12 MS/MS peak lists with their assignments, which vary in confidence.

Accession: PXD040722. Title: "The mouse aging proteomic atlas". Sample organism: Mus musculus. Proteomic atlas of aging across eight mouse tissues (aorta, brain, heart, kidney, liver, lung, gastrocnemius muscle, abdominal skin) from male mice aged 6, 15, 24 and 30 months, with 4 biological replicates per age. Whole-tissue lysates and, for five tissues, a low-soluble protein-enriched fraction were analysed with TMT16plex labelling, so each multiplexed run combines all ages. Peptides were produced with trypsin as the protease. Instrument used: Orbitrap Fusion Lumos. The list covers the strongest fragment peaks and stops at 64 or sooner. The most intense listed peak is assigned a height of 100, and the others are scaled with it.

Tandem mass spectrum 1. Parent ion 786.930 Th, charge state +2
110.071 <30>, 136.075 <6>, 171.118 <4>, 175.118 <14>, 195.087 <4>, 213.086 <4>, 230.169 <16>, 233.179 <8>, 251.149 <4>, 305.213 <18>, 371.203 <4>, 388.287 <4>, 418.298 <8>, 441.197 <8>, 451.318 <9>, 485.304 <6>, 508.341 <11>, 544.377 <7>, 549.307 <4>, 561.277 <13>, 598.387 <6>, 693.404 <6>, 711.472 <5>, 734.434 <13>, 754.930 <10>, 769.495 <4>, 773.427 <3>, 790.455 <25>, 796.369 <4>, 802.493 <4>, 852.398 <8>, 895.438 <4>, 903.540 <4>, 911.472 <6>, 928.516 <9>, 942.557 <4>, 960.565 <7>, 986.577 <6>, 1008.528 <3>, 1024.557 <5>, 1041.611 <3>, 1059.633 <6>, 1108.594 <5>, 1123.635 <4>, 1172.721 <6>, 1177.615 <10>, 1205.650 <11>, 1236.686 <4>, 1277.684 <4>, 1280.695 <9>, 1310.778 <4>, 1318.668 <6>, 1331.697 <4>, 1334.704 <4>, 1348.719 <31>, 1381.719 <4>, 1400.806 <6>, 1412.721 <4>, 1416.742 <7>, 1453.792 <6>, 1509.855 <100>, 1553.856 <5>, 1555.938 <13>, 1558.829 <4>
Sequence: [+304.2071]-PM[+15.9949]ILGYW[+3.9949]NVR 35%; else [+304.2071]-P[+15.9949]MILGYW[+3.9949]NVR 5%
Matched peaks, taking the likeliest candidate: 175.118 -> y1, 911.472 -> y7, 1024.557 -> y8, 549.307 -> b2, 371.203 -> y3-17, 561.277 -> y4-17, 485.304 -> b2-64, 598.387 -> b3-64, 711.472 -> b4-64, 1381.719 -> b9-17, 754.930 -> precursor-64(2+), 136.075 -> imm Y, 305.213 -> cleaved tag

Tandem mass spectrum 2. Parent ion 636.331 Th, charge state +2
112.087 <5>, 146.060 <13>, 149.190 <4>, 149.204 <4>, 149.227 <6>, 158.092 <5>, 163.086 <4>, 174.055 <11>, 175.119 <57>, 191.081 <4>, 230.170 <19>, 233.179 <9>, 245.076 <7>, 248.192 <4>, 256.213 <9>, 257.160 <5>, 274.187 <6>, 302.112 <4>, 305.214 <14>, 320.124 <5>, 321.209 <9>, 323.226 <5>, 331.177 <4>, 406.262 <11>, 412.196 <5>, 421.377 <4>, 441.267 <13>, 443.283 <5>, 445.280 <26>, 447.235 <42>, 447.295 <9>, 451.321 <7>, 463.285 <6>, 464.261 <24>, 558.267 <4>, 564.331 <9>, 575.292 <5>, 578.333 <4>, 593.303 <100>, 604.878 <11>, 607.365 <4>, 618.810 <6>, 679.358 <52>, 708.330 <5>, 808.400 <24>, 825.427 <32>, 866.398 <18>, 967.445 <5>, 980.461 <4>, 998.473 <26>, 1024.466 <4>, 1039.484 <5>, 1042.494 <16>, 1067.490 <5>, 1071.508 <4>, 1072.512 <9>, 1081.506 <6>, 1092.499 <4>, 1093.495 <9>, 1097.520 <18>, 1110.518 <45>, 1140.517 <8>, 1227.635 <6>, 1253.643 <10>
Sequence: [+304.2071]-TGTDEW[+3.9949]VR 90%
Matched peaks: 175.119 -> y1, 274.187 -> y2, 464.261 -> y3, 593.303 -> y4, 708.330 -> y5, 866.398 -> y7, 406.262 -> b1, 463.285 -> b2, 564.331 -> b3, 679.358 -> b4, 808.400 -> b5, 998.473 -> b6, 158.092 -> y1-17, 257.160 -> y2-17, 447.235 -> y3-17, 575.292 -> y4-18, 980.461 -> b6-18, 245.076 -> int(DE), 302.112 -> int(EW[+3.9949]-18), 320.124 -> int(EW[+3.9949]), 112.087 -> imm R-17, 305.214 -> cleaved tag

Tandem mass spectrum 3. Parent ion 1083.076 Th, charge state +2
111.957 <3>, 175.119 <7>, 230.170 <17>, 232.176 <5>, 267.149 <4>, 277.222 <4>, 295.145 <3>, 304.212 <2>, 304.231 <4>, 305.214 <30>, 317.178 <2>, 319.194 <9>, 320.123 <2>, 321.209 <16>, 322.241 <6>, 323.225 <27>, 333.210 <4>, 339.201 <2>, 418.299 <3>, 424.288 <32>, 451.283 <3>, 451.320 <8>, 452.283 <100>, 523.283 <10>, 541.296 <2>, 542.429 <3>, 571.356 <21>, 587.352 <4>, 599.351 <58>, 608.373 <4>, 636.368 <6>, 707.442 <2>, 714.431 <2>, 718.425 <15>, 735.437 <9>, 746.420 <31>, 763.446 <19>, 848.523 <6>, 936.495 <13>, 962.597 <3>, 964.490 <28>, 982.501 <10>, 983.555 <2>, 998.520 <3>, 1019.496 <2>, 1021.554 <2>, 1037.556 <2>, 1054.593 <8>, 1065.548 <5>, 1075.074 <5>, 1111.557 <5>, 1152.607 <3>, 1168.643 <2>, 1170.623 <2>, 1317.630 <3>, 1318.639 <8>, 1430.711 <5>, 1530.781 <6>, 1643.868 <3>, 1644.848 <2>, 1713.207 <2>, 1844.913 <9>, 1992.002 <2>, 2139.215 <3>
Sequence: [+304.2071]-W[+31.9898]LVLC[+45.9877]NPGLAEVIAER 40%
Matched peaks: 175.119 -> y1, 587.352 -> y5, 1054.593 -> y10, 1168.643 -> y11, 1317.630 -> y12, 1430.711 -> y13, 523.283 -> b1, 636.368 -> b2, 735.437 -> b3, 848.523 -> b4, 1111.557 -> b6, 1037.556 -> y10-17, 608.373 -> a2, 707.442 -> a3, 305.214 -> cleaved tag

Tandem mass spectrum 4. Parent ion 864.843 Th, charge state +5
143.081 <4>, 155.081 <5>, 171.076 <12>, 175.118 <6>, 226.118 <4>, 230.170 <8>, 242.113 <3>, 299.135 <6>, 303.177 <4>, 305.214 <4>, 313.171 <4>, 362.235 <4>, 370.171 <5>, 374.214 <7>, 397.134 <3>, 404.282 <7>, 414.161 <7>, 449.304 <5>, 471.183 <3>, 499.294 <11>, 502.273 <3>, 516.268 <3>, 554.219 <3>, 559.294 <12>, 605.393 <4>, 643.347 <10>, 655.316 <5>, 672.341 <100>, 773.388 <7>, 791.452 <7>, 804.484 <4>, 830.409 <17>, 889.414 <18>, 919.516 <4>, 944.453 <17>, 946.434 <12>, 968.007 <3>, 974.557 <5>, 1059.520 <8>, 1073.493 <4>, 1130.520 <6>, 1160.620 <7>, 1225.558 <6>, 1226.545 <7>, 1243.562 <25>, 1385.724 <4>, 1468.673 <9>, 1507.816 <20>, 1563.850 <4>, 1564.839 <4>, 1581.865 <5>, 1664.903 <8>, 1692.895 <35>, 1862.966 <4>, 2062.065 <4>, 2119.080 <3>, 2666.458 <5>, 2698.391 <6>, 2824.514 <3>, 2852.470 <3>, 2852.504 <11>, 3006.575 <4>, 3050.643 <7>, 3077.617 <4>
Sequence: [+304.2071]-GHSGM[+15.9949]DGLK[+304.2071]GQP[+15.9949]GAQGVK[+304.2071]GEP[+15.9949]GAP[+15.9949]GENGTP[+15.9949]GQAGAR 70%
Matched peaks: 175.118 -> y1, 303.177 -> y3, 374.214 -> y4, 502.273 -> y5, 559.294 -> y6, 672.341 -> y7, 773.388 -> y8, 830.409 -> y9, 944.453 -> y10, 1073.493 -> y11, 1130.520 -> y12, 1243.562 -> y13, 362.235 -> b1, 499.294 -> b2, 643.347 -> b4, 1507.816 -> b9, 1564.839 -> b10, 1692.895 -> b11, 1862.966 -> b13, 2062.065 -> b15, 2119.080 -> b16, 3006.575 -> b22, 3077.617 -> b23, 655.316 -> y7-17, 1225.558 -> y13-18, 1226.545 -> y13-17, 313.171 -> b4-18(2+), 1664.903 -> a11, 143.081 -> int(P[+15.9949]G-28), 171.076 -> int(P[+15.9949]G), 242.113 -> int(QP[+15.9949]), 299.135 -> int(GQP[+15.9949]), 370.171 -> int(QP[+15.9949]GA), 414.161 -> int(P[+15.9949]GEN), 471.183 -> int(P[+15.9949]GENG), 305.214 -> cleaved tag

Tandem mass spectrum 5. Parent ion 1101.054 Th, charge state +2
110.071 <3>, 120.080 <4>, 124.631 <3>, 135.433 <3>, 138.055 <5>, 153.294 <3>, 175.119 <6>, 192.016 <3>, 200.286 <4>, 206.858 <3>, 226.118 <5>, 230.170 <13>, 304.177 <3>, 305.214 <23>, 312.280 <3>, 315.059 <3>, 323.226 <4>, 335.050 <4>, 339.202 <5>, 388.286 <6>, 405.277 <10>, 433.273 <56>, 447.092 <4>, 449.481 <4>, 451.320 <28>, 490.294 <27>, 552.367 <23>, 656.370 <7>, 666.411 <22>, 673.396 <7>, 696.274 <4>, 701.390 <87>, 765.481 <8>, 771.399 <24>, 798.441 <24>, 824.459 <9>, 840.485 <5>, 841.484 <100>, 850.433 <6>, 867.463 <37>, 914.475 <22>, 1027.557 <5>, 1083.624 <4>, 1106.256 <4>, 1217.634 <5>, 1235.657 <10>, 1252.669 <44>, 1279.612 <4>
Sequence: [+304.2071]-QGPNPC[+45.9877]PQLC[+45.9877]VNTK[+304.2071] via the M+2 peak 90%
Matched peaks: 451.320 -> y1, 552.367 -> y2, 666.411 -> y3, 765.481 -> y4, 914.475 -> y5, 1027.557 -> y6, 1252.669 -> y8, 433.273 -> b1, 490.294 -> b2, 701.390 -> b4, 798.441 -> b5, 405.277 -> a1, 673.396 -> a4, 226.118 -> int(PQ), 339.202 -> int(PQL), 305.214 -> cleaved tag

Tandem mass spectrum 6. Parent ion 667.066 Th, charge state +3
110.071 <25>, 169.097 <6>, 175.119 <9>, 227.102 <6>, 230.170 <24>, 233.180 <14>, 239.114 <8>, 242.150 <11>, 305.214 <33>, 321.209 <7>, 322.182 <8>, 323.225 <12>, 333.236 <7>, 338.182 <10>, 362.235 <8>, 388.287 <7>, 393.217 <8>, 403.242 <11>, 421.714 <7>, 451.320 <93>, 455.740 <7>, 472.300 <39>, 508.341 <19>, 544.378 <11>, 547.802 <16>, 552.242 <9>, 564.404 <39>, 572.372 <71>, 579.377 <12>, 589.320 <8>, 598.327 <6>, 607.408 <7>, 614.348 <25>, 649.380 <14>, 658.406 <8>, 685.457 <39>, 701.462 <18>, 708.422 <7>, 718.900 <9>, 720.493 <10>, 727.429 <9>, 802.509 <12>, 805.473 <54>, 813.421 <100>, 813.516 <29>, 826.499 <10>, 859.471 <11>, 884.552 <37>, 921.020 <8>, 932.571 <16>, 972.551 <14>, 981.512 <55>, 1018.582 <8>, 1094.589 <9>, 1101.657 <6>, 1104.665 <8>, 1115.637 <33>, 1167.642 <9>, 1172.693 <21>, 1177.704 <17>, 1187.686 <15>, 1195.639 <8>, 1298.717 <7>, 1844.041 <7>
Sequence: [+304.2071]-PAVIQAPSETHIK[+304.2071] 99%
Matched peaks: 451.320 -> y1, 564.404 -> y2, 701.462 -> y3, 802.509 -> y4, 1018.582 -> y6, 1115.637 -> y7, 572.372 -> b3, 685.457 -> b4, 813.516 -> b5, 884.552 -> b6, 1298.717 -> b10, 544.378 -> a3, 552.242 -> int(PSETH), 110.071 -> imm H, 305.214 -> cleaved tag

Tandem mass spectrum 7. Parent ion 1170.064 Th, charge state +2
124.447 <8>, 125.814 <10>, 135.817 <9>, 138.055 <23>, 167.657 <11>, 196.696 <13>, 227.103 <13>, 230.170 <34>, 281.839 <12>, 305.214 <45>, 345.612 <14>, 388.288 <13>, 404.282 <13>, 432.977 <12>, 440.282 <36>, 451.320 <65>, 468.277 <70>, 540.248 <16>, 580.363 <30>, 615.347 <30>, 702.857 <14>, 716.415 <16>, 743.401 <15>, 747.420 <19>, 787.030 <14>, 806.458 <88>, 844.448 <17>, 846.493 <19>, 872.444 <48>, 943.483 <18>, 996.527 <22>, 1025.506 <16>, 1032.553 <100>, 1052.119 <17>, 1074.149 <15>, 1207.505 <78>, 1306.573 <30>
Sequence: [+304.2071]-YFQEAC[+45.9877]DVPEPEEK[+304.2071] via the M+1 peak 90%
Matched peaks: 451.320 -> y1, 580.363 -> y2, 806.458 -> y4, 1032.553 -> y6, 468.277 -> b1, 615.347 -> b2, 743.401 -> b3, 872.444 -> b4, 943.483 -> b5, 1207.505 -> b7, 1306.573 -> b8, 440.282 -> a1, 844.448 -> a4, 227.103 -> int(PE), 305.214 -> cleaved tag

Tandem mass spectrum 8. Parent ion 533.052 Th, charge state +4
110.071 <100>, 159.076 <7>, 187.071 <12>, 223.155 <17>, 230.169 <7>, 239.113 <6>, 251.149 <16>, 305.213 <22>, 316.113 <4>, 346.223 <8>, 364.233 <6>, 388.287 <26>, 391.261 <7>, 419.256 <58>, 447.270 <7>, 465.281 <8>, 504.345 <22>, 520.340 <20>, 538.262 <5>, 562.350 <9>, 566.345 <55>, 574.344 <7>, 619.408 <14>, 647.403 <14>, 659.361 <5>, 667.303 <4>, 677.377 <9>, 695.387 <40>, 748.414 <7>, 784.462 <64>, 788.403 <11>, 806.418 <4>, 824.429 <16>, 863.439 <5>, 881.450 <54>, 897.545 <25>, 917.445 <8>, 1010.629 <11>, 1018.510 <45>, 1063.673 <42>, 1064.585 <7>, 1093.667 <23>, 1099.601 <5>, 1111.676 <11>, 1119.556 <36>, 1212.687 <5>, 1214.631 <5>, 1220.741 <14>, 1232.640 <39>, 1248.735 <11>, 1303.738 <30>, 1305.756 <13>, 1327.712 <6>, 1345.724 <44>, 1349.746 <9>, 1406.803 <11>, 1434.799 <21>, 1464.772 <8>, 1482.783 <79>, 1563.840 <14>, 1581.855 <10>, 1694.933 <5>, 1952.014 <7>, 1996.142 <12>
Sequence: no confident match

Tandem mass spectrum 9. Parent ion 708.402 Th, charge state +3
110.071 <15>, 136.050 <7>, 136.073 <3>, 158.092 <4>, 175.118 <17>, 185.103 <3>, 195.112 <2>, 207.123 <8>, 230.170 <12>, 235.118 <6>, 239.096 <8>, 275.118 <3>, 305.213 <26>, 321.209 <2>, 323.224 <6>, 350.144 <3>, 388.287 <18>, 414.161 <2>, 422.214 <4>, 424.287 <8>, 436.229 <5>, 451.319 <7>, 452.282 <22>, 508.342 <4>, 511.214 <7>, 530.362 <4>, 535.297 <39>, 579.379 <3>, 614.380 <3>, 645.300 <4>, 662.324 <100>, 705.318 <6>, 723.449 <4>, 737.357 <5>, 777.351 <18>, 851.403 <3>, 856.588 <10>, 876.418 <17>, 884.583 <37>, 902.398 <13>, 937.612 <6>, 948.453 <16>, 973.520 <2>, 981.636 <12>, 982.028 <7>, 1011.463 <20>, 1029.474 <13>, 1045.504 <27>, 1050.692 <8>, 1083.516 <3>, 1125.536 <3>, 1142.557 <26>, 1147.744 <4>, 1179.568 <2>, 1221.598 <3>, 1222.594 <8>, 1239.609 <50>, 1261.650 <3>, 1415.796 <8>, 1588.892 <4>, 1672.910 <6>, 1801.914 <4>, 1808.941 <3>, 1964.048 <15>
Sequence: [+304.2071]-FK[+304.2071]PPPPNSDIGW[+3.9949]R 90%
Matched peaks: 175.118 -> y1, 422.214 -> y3, 535.297 -> y4, 737.357 -> y6, 851.403 -> y7, 948.453 -> y8, 1045.504 -> y9, 1142.557 -> y10, 1239.609 -> y11, 452.282 -> b1, 884.583 -> b2, 981.636 -> b3, 1588.892 -> b9, 158.092 -> y1-17, 1125.536 -> y10-17, 1221.598 -> y11-18, 1222.594 -> y11-17, 424.287 -> a1, 856.588 -> a2, 195.112 -> int(PP), 414.161 -> int(PNSD), 511.214 -> int(PPNSD), 530.362 -> int(K[+304.2071]P), 305.213 -> cleaved tag

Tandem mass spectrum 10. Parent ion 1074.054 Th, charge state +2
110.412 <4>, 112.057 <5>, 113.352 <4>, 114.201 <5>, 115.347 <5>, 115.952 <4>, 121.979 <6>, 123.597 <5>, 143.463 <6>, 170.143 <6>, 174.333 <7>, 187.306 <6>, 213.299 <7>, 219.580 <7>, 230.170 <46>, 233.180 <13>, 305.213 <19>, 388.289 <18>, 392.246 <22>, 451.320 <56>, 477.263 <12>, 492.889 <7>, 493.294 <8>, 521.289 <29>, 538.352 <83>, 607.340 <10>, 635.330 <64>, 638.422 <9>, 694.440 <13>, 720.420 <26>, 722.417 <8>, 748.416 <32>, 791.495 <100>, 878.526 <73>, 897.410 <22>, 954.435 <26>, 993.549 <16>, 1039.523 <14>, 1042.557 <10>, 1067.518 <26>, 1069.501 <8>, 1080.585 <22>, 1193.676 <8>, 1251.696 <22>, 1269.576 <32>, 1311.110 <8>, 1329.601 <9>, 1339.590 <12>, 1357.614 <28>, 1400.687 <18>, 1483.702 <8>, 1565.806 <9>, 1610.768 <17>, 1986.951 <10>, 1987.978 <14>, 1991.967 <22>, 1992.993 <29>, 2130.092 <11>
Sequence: [+304.2071]-SENIC[+45.9877]GLSDSPGVSK[+304.2071] 90%
Matched peaks: 451.320 -> y1, 538.352 -> y2, 694.440 -> y4, 791.495 -> y5, 878.526 -> y6, 993.549 -> y7, 1080.585 -> y8, 1193.676 -> y9, 392.246 -> b1, 521.289 -> b2, 635.330 -> b3, 748.416 -> b4, 897.410 -> b5, 954.435 -> b6, 1067.518 -> b7, 1269.576 -> b9, 1339.590 -> b10-17, 493.294 -> a2, 607.340 -> a3, 720.420 -> a4, 1039.523 -> a7, 305.213 -> cleaved tag

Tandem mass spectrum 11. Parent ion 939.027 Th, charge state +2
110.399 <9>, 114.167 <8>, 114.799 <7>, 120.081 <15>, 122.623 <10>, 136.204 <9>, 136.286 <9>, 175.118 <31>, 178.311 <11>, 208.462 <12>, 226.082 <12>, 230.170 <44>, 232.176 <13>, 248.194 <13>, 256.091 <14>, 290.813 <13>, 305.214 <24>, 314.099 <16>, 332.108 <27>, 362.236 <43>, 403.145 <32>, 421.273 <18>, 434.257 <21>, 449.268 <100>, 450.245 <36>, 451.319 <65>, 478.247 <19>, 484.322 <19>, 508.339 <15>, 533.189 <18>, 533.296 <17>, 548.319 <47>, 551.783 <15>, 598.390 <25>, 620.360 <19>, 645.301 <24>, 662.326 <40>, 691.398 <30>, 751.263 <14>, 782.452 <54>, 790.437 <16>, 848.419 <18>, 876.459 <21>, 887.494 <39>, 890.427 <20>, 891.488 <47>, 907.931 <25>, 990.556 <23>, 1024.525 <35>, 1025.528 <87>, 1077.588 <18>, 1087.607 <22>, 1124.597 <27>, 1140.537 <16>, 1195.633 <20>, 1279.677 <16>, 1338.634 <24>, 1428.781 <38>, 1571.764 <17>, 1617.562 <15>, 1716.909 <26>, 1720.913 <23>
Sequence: [+304.2071]-GSPPFTVSW[+15.9949]FK[+304.2071] 90%
Matched peaks: 451.319 -> y1, 598.390 -> y2, 887.494 -> y4, 1087.607 -> y6, 1428.781 -> y9, 362.236 -> b1, 449.268 -> b2, 790.437 -> b5, 891.488 -> b6, 990.556 -> b7, 1077.588 -> b8, 782.452 -> y3-18, 421.273 -> a2, 120.081 -> imm F, 305.214 -> cleaved tag

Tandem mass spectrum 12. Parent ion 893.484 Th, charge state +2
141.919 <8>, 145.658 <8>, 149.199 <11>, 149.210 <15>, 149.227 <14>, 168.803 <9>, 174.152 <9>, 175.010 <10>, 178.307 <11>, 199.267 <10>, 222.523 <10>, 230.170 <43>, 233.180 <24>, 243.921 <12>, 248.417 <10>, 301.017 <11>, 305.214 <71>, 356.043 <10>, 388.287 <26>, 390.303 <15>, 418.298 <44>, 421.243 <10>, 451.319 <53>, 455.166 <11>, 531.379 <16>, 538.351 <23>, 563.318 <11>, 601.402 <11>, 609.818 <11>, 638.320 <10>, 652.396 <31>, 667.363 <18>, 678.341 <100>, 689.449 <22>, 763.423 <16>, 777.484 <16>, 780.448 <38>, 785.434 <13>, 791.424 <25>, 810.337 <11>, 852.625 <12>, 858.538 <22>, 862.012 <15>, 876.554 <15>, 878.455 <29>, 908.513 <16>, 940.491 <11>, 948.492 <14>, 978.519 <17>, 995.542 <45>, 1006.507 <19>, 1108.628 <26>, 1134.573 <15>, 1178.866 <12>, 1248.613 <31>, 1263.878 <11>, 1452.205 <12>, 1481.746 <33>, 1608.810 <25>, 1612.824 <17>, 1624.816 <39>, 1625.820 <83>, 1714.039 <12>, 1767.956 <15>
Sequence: [+304.2071]-E[-18.0106]FDISQQNSK[+304.2071] 75%; else [+304.2071]-EFD[-18.0106]ISQQNSK[+304.2071] 10%
Matched peaks, taking the likeliest candidate: 451.319 -> y1, 538.351 -> y2, 652.396 -> y3, 780.448 -> y4, 908.513 -> y5, 995.542 -> y6, 1108.628 -> y7, 563.318 -> b2, 678.341 -> b3, 791.424 -> b4, 878.455 -> b5, 1006.507 -> b6, 1134.573 -> b7, 1248.613 -> b8, 763.423 -> y4-17, 978.519 -> y6-17, 305.214 -> cleaved tag